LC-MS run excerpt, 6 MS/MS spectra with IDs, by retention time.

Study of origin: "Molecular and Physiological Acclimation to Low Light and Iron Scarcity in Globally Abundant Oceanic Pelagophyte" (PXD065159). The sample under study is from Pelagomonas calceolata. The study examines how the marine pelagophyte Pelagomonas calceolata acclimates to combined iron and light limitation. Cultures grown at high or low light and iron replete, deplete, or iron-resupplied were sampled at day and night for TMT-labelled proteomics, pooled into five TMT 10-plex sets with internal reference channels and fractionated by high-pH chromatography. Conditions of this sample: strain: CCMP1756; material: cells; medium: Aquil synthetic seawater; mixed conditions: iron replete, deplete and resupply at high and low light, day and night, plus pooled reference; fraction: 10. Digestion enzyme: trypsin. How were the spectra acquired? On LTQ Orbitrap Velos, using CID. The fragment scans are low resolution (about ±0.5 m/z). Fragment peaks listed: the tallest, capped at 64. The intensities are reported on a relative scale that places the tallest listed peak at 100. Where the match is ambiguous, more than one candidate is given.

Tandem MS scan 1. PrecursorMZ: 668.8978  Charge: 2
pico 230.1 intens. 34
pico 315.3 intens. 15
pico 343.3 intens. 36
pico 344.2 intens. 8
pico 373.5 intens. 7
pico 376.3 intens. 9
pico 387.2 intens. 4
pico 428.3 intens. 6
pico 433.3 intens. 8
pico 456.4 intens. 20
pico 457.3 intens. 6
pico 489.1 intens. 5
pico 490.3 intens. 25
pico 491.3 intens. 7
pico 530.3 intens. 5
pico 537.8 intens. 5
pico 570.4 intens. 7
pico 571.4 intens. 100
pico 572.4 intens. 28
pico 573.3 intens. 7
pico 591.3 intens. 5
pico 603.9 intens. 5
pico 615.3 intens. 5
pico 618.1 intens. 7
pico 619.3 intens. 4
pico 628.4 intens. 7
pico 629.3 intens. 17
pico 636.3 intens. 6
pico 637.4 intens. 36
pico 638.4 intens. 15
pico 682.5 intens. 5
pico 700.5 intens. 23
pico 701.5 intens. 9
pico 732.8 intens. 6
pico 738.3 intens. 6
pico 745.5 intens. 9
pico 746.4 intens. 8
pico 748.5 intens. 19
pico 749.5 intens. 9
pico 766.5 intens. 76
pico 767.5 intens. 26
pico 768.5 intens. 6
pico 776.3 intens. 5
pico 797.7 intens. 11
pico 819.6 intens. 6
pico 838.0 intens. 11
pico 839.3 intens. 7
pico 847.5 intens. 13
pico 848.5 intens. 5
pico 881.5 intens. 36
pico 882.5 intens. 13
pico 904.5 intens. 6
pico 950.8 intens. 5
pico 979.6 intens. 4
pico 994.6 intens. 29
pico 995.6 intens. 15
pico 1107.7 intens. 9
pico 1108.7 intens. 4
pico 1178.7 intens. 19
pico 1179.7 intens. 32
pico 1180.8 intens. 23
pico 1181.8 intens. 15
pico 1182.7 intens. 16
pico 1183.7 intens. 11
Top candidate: (+229.16)-LIDEFGGK(+229.16) - very high, 99%
Peak annotations:
m/z 571.4: b(3)+
m/z 766.5: y(5)+
m/z 637.4: y(4)+
m/z 343.3: b(1)+
m/z 881.5: y(6)+
m/z 994.6: y(7)+
m/z 572.4: b(3)+ isotope
m/z 767.5: y(5)+ isotope
m/z 490.3: y(3)+
m/z 700.5: b(4)+
m/z 456.4: b(2)+
m/z 748.5: y(5)-H2O+
m/z 995.6: y(7)+ isotope
m/z 315.3: a(1)+
m/z 638.4: y(4)+ isotope
m/z 847.5: b(5)+
m/z 882.5: y(6)+ isotope
m/z 701.5: b(4)+ isotope
m/z 376.3: y(1)+
m/z 433.3: y(2)+
m/z 491.3: y(3)+ isotope
m/z 428.3: a(2)+
m/z 457.3: b(2)+ isotope
m/z 904.5: b(6)+
m/z 848.5: b(5)+ isotope
m/z 682.5: b(4)-H2O+

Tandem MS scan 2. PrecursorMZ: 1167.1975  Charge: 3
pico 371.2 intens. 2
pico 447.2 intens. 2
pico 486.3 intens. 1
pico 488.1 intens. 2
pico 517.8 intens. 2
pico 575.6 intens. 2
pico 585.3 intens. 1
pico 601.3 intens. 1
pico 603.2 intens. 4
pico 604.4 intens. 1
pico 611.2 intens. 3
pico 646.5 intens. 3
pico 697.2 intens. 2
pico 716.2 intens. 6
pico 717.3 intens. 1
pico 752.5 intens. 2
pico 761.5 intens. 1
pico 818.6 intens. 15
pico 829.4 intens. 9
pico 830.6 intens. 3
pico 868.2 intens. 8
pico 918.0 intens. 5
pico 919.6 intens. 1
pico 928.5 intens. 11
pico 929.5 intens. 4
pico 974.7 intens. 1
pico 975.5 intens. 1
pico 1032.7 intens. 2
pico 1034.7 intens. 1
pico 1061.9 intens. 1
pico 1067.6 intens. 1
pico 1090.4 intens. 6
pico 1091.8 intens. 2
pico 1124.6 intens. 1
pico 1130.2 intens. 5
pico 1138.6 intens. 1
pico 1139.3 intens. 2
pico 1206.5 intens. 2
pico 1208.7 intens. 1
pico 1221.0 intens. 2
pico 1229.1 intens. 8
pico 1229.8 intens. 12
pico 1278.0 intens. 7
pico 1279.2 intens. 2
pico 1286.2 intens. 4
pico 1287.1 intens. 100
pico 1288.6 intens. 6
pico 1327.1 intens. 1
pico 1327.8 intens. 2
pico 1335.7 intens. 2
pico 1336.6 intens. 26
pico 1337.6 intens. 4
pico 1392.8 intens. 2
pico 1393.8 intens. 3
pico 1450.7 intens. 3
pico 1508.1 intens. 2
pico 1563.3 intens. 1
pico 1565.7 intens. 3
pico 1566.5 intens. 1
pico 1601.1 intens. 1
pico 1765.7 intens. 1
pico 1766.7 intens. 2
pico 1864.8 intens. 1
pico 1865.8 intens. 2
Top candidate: (+42.01)-ADAADDDLVDYDDDDVVDQTAADDK(+229.16)DAK(+229.16) - very high, 99%
Peak annotations:
m/z 1336.6: y(20)++
m/z 818.6: y(11)++
m/z 928.5: b(9)+
m/z 829.4: b(8)+
m/z 1229.1: y(18)++
m/z 868.2: y(12)++
m/z 716.2: b(7)+
m/z 1090.4: y(16)++
m/z 929.5: b(9)+ isotope
m/z 830.6: b(8)+ isotope
m/z 646.5: y(8)++
m/z 611.2: y(7)++
m/z 697.2: y(9)++
m/z 1032.7: y(15)++
m/z 517.8: y(5)++
m/z 1508.1: y(23)++
m/z 717.3: b(7)+ isotope
m/z 1765.7: b(16)+
m/z 1864.8: b(17)+

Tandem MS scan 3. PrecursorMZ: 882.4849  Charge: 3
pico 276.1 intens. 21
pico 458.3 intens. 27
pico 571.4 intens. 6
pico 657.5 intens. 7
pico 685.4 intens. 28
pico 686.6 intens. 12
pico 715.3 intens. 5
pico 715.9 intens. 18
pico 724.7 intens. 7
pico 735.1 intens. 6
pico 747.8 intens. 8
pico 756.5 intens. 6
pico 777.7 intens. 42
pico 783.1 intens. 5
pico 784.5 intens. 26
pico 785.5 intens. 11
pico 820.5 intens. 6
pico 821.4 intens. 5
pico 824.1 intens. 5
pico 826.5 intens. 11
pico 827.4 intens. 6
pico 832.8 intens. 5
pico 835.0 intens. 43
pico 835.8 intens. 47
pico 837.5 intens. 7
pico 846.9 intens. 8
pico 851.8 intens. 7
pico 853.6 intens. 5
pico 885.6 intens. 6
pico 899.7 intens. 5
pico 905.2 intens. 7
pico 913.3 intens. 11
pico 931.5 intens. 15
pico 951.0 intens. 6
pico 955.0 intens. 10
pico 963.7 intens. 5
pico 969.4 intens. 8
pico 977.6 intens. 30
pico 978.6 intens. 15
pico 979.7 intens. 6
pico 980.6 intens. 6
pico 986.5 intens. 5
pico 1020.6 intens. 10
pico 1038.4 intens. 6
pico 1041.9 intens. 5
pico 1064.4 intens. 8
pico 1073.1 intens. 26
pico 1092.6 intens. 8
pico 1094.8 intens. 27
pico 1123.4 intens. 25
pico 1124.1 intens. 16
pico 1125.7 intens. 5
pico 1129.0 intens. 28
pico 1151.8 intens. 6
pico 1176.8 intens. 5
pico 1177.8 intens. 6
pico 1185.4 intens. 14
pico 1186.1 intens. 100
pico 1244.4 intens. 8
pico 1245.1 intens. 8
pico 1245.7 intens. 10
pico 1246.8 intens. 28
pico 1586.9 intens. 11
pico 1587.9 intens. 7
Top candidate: (+229.16)-LDLNVPLSK(+229.16)DDGVTITDDTR - very high, 99%
Peak annotations:
m/z 1186.1: b(18)++
m/z 835.0: b(11)++
m/z 777.7: b(10)++
m/z 977.6: y(9)+ or b(7)-NH3+
m/z 685.4: b(4)+
m/z 1094.8: y(18)++
m/z 458.3: b(2)+
m/z 784.5: b(5)+
m/z 276.1: y(2)+
m/z 931.5: y(15)++
m/z 686.6: b(4)+ isotope
m/z 785.5: b(5)+ isotope
m/z 913.3: b(13)++
m/z 955.0: b(14)-H2O++ or b(14)-NH3++
m/z 1092.6: y(10)+
m/z 657.5: a(4)+
m/z 756.5: a(5)+
m/z 571.4: b(3)+
m/z 853.6: a(6)+
m/z 1176.8: b(18)-H2O++
m/z 783.1: y(12)++
m/z 963.7: b(14)++

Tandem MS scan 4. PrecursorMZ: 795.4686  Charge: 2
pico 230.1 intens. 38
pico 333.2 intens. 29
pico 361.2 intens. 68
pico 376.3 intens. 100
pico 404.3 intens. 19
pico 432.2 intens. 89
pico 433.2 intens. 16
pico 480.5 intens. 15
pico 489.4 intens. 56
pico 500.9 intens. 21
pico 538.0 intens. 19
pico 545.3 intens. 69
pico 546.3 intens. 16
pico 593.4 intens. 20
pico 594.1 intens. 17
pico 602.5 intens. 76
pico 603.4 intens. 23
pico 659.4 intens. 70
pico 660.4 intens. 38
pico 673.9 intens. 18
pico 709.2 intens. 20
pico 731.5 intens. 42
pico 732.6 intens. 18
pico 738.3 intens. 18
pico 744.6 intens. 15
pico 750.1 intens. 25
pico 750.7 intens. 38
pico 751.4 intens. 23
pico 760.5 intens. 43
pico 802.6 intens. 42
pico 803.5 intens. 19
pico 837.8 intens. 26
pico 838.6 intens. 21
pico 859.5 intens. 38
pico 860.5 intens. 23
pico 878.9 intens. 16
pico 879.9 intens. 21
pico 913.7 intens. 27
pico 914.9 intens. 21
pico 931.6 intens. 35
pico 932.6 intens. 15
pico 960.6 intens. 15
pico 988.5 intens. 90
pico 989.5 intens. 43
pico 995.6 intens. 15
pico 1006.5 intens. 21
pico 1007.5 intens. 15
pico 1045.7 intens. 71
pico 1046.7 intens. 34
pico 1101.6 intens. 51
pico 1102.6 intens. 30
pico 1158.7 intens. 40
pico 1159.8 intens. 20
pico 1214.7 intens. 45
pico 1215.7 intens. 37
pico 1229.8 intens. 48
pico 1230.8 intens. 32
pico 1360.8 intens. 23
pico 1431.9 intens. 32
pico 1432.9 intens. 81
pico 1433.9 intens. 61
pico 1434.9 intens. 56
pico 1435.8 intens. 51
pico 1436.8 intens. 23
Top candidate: (+229.16)-MALNEAELLK(+229.16) - very high, 99%
Peak annotations:
m/z 376.3: y(1)+
m/z 988.5: b(7)+
m/z 432.2: b(2)+
m/z 602.5: y(3)+
m/z 1045.7: y(7)+
m/z 659.4: b(4)+
m/z 545.3: b(3)+
m/z 361.2: b(1)+
m/z 489.4: y(2)+
m/z 1101.6: b(8)+
m/z 1229.8: y(9)+
m/z 1214.7: b(9)+
m/z 989.5: b(7)+ isotope
m/z 731.5: y(4)+
m/z 802.6: y(5)+
m/z 1158.7: y(8)+
m/z 660.4: b(4)+ isotope
m/z 859.5: b(6)+
m/z 1215.7: b(9)+ isotope
m/z 931.6: y(6)+
m/z 1046.7: y(7)+ isotope
m/z 1230.8: y(9)+ isotope
m/z 1102.6: b(8)+ isotope
m/z 333.2: a(1)+
m/z 913.7: y(6)-H2O+
m/z 603.4: y(3)+ isotope
m/z 860.5: b(6)+ isotope
m/z 1159.8: y(8)+ isotope
m/z 803.5: y(5)+ isotope
m/z 404.3: a(2)+
m/z 732.6: y(4)+ isotope
m/z 433.2: b(2)+ isotope
m/z 546.3: b(3)+ isotope
m/z 932.6: y(6)+ isotope

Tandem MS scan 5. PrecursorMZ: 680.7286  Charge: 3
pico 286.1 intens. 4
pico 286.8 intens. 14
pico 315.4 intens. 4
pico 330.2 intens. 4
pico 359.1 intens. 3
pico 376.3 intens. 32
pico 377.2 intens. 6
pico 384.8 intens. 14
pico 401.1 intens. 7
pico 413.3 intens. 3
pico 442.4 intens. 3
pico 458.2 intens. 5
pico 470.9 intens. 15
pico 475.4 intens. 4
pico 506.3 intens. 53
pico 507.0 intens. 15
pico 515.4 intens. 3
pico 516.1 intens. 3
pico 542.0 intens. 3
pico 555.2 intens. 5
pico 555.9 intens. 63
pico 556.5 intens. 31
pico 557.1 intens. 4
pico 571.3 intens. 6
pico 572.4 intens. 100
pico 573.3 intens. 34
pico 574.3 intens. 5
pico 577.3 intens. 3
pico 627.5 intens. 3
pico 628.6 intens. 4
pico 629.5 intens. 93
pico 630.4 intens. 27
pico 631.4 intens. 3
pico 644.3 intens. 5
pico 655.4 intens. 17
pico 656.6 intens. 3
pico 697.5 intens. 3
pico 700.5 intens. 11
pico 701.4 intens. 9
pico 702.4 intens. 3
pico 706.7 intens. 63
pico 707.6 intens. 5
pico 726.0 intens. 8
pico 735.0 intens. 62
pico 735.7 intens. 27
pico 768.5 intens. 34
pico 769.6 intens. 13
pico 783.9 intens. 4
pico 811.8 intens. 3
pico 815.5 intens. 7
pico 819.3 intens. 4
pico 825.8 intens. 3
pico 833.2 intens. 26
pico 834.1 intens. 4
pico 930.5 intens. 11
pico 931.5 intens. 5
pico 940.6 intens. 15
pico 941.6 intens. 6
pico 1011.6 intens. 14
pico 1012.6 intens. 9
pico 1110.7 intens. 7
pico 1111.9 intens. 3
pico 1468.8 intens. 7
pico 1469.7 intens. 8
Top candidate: (+229.16)-IVNVIGDAVDDAGPVK(+229.16) - very high, 99%
Peak annotations:
m/z 572.4: y(3)+
m/z 629.5: y(4)+
m/z 555.9: b(9)++
m/z 706.7: b(12)++
m/z 735.0: b(13)++
m/z 506.3: b(8)++
m/z 573.3: y(3)+ isotope
m/z 768.5: b(5)+
m/z 376.3: y(1)+
m/z 630.4: y(4)+ isotope
m/z 833.2: b(15)++
m/z 655.4: b(4)+
m/z 940.6: b(7)+
m/z 470.9: b(7)++
m/z 286.8: y(3)++
m/z 1011.6: b(8)+
m/z 384.8: b(5)++
m/z 769.6: b(5)+ isotope
m/z 930.5: y(7)+
m/z 700.5: y(5)+
m/z 1012.6: b(8)+ isotope
m/z 726.0: b(13)-H2O++
m/z 1110.7: b(9)+
m/z 815.5: y(6)+
m/z 1468.8: b(13)+
m/z 941.6: b(7)+ isotope
m/z 377.2: y(1)+ isotope
m/z 931.5: y(7)+ isotope
m/z 475.4: y(2)+
m/z 697.5: b(12)-H2O++
m/z 515.4: y(8)++
m/z 656.6: b(4)+ isotope
m/z 442.4: b(2)+

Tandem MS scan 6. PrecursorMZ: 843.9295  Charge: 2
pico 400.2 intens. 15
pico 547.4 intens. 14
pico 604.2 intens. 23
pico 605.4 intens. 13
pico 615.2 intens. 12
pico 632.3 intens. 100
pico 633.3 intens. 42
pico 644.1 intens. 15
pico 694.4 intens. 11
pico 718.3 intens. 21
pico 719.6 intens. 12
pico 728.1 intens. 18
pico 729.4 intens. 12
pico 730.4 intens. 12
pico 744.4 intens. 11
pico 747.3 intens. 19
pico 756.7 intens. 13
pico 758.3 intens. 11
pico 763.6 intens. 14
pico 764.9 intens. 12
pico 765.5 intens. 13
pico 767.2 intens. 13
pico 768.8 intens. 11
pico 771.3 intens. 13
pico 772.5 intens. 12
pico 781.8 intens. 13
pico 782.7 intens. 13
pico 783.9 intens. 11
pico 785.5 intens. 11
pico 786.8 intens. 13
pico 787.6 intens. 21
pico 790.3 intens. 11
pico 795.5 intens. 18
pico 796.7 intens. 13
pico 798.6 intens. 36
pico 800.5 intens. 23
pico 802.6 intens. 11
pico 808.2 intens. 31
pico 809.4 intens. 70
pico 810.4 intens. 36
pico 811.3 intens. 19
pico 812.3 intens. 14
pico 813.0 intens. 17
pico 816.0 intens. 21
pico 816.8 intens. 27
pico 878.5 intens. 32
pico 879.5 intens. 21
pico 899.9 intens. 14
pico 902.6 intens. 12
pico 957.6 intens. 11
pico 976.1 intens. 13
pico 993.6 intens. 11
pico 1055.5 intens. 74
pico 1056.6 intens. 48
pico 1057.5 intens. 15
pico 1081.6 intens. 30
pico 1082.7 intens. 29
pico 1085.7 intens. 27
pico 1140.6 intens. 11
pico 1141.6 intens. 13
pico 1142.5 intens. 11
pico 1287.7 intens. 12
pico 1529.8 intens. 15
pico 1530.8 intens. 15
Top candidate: (+229.16)-GIFFDMDWASLR - very high, 99%
Peak annotations:
m/z 632.3: y(5)+
m/z 1055.5: b(7)+
m/z 809.4: b(5)+
m/z 1056.6: b(7)+ isotope
m/z 633.3: y(5)+ isotope
m/z 810.4: b(5)+ isotope
m/z 878.5: y(7)+
m/z 879.5: y(7)+ isotope
m/z 747.3: y(6)+
m/z 400.2: b(2)+
m/z 547.4: b(3)+
m/z 730.4: y(6)-NH3+
m/z 694.4: b(4)+
m/z 993.6: y(8)+
m/z 1140.6: y(9)+